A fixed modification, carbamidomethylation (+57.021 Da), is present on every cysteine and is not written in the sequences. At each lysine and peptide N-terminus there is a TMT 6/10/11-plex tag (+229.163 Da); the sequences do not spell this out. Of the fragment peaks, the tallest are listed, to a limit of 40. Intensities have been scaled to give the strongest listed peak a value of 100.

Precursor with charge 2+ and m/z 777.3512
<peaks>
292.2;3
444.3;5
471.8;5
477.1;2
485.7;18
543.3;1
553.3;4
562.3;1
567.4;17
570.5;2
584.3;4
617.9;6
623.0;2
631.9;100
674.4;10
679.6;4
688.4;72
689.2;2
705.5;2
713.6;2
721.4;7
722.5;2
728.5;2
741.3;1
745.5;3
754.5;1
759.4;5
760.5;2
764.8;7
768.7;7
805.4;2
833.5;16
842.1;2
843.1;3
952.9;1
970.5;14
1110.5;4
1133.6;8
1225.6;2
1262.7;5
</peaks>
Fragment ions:
y2 292.2
b2 444.3
b6^2 485.7
y4-NH3 or b7^2 567.4
y4 584.3
b8^2 631.9
b9^2 688.4
b4 705.5
y5 721.4
y5 13C 722.5
b5 833.5
b6 970.5
y8 1110.5
b7 1133.6
b8 1262.7
Interpretation: VDCTQHYELC, 0.99
Chemical formula: C62[13C]4H101N16[15N]O22S2 | Monoisotopic mass: 1552.6853 Da | Error: +1.6 ppm | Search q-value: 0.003 | Protein: Thioredoxin domain-containing protein 5 (TXNDC5, Q8NBS9) | Precursor neutral mass: 1552.688 Da | Cleavage: one end was not made by the enzyme

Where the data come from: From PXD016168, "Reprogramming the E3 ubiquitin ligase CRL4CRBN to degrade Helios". The sample was prepared from Homo sapiens. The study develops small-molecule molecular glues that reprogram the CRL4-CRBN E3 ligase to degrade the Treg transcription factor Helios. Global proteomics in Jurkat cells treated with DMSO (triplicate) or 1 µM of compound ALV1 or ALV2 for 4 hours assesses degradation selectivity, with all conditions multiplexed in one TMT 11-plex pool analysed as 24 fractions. Recorded for this sample: run type: fraction series; strain: Jurkat; material: cells; health: T-cell acute lymphoblastic leukemia cell line; time: 4 hours; tmt channels: vehicle (DMSO) x3, ALV1 1 µM, ALV2 1 µM; fraction: 20. Proteins were proteolysed with trypsin. Fragmentation: CID; instrument: Orbitrap Fusion Lumos. Fragments were measured at unit resolution, so match them within 0.5 m/z.